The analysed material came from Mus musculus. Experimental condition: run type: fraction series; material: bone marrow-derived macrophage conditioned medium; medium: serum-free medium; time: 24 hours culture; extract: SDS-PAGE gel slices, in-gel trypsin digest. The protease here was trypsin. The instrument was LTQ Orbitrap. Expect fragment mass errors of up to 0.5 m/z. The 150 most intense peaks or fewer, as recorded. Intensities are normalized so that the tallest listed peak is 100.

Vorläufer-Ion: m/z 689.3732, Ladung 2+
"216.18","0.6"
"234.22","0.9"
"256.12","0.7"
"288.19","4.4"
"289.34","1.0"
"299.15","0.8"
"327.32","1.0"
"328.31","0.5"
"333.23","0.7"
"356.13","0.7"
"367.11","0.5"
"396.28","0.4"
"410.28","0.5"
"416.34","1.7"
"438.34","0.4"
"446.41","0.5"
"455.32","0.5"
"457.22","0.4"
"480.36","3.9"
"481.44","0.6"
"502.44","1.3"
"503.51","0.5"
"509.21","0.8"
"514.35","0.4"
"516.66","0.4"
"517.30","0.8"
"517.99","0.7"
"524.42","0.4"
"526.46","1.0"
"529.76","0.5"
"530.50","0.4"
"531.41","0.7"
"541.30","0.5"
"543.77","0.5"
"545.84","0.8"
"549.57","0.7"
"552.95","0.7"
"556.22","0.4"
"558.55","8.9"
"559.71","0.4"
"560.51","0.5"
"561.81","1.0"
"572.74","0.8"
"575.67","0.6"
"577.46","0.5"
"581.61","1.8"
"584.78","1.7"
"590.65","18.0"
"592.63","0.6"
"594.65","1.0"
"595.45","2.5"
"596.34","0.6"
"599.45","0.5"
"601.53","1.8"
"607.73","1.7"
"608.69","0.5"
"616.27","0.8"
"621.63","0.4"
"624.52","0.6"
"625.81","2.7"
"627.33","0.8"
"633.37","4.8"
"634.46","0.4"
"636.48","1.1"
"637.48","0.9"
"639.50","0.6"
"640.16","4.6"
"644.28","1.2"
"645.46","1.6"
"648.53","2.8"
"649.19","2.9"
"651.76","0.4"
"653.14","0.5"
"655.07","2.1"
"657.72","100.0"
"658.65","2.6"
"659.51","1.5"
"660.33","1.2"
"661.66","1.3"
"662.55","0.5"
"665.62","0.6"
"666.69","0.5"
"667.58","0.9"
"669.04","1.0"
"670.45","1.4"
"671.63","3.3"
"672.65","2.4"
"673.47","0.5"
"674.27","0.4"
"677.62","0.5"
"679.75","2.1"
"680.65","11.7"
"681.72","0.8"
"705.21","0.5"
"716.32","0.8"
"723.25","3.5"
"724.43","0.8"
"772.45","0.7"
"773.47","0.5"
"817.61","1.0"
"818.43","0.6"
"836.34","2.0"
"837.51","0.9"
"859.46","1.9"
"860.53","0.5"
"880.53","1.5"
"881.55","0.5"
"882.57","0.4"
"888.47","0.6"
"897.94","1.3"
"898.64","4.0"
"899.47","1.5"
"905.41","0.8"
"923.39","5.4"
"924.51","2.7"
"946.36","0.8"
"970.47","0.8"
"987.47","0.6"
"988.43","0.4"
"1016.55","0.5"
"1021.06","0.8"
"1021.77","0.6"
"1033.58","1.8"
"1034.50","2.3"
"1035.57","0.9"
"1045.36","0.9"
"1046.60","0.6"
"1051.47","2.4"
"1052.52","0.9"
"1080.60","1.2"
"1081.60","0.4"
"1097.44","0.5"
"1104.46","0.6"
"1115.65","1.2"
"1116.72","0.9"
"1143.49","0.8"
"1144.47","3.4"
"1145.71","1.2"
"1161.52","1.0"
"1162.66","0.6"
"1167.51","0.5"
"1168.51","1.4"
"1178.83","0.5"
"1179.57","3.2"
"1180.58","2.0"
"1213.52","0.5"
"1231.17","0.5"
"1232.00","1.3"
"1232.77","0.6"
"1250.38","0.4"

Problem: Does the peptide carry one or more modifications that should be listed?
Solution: Yes. To be listed: oxidation on M10.

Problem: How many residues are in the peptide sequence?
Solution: Length: 13 residues.

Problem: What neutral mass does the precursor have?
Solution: (m/z − 1.00728) × 2 = 1376.732 Da.

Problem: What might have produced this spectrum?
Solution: VVGAQSLKDM(+15.99)VSK - near certain

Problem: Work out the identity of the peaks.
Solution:
mz,ion
590.65,y11++
923.39,y8
898.64,b9
480.36,y4
723.25,y6
1144.47,b11
1179.57,y11
924.51,y8 isotope
595.45,y5
1051.47,y9
1034.50,y9-NH3
836.34,y7
1180.58,y11 isotope
899.47,b9 isotope
1052.52,y9 isotope
837.51,y7 isotope
1035.57,y9-NH3 isotope
724.43,y6 isotope
481.44,y4 isotope
596.34,y5 isotope